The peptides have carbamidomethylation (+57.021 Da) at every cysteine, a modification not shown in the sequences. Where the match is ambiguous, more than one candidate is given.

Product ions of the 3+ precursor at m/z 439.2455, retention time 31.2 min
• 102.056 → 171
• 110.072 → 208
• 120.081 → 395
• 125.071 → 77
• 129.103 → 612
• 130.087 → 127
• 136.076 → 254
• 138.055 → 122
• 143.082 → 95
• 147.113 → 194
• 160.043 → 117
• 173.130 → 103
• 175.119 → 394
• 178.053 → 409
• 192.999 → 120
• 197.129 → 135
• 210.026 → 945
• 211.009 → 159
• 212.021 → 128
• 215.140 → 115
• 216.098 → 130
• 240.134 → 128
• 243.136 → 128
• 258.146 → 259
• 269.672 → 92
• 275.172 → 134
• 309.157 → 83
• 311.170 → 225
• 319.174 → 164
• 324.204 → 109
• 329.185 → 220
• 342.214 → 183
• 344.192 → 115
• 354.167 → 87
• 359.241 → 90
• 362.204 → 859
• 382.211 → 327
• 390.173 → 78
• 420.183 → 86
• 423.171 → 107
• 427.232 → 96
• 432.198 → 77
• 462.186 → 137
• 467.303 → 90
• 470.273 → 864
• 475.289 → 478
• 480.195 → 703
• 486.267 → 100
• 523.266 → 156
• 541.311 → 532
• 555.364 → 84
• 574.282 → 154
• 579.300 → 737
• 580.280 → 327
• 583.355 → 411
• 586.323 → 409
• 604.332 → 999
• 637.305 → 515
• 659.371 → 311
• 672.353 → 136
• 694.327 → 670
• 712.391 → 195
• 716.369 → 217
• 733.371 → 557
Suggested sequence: AAKAQLEELSQK
Match confidence: 99%
Other possibilities: none found
PTMs: none
Monoisotopic mass: 1314.7143 Da
Backbone bonds with an ion: 9 of 11
Protein match: 3-dehydrosphinganine reductase (CHLRE_17g702750v5, A0A2K3CP34)
Interpreted peaks:
  147.113 y1
  275.172 y2
  362.204 y3
  475.289 y4
  604.332 y5
  733.371 y6
  143.082 b2
  342.214 b4
  470.273 b5
  583.355 b6
  129.103 y1-H2O
  130.087 y1-NH3
  258.146 y2-NH3
  344.192 y3-H2O
  586.323 y5-H2O
  125.071 b2-H2O
  324.204 b4-H2O
  555.364 a6
  311.170 int(LSQ-H2O)
  329.185 int(LSQ)
  102.056 imm. E

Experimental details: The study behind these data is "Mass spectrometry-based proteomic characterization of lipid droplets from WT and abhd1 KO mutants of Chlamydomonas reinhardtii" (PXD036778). Origin (species): Chlamydomonas reinhardtii. Recorded for this sample: material: isolated lipid droplets; treatment: nitrogen starvation; genotype: wild type. Protease for the digest: trypsin. MS used: Q Exactive HF.